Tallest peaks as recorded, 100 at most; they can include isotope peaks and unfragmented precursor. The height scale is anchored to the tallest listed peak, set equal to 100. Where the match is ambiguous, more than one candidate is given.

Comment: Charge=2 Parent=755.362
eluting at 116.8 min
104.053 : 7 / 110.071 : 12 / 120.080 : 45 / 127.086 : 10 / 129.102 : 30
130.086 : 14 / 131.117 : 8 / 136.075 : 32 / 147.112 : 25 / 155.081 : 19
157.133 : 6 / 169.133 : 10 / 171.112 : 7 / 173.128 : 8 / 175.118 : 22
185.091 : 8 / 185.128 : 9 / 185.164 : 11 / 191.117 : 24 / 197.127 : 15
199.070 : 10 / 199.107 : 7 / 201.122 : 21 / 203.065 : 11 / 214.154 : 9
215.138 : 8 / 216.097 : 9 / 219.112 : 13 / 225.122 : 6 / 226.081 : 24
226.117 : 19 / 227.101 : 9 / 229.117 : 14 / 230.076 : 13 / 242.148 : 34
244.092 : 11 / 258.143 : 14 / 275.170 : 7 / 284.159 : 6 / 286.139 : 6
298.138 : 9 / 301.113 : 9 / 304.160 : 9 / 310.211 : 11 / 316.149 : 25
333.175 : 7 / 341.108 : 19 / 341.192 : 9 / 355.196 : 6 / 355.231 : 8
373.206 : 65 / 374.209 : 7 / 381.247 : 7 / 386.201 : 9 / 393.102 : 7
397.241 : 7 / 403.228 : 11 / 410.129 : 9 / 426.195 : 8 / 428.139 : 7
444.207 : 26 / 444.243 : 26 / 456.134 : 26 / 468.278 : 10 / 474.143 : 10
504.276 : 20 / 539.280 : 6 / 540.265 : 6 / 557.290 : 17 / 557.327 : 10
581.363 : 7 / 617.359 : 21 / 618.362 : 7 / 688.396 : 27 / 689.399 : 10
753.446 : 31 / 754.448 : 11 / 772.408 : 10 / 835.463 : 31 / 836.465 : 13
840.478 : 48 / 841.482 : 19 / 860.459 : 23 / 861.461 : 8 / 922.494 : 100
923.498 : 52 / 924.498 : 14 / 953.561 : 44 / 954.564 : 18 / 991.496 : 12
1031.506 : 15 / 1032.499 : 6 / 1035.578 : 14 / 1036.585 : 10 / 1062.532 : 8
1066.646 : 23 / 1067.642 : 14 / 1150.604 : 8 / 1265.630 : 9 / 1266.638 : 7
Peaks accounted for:
y1 +K 147.112
y2 +Q 275.170
y3 +Q 403.228
y4 +T 504.276
y5 +I 617.359
y7 +GW 860.459
y8 +M 991.496
y9 +A 1062.532
b2 +AF 219.112
y1-18 129.102
y1-17 130.086
y2-17 258.143
y3-17 386.201
a2 191.117
imm(M) 104.053
imm(F) 120.080
y5 isotope 618.362
y7 isotope 861.461
Rank 1: AFNDAMGWITQQK
Match probability: 0.99
PTMs: none
Molecular formula: C67H100N18O20S
Calculated monoisotopic mass: 1508.7082 Da
Explained intensity: 19%
Backbone bonds with an ion: 9 of 12
Organism: Sparus aurata
Precursor neutral mass: 1508.709 Da
Probably mixed in: SDIQLLSPVLAPEK/2 at m/z 755.43, with b2 203.065, b3 316.149, y3 373.206, b4 444.207, y4 444.243, b5 557.290, y5 557.327, y7 753.446, y8 840.478, y9 953.561, y10 1066.646

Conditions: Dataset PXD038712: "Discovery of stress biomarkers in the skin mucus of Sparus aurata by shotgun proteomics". The origin of the sample is Sparus aurata. The sample: material: skin mucus; treatment: hypoxia. Digestion of the proteins employed trypsin. The peptides were measured on Q Exactive.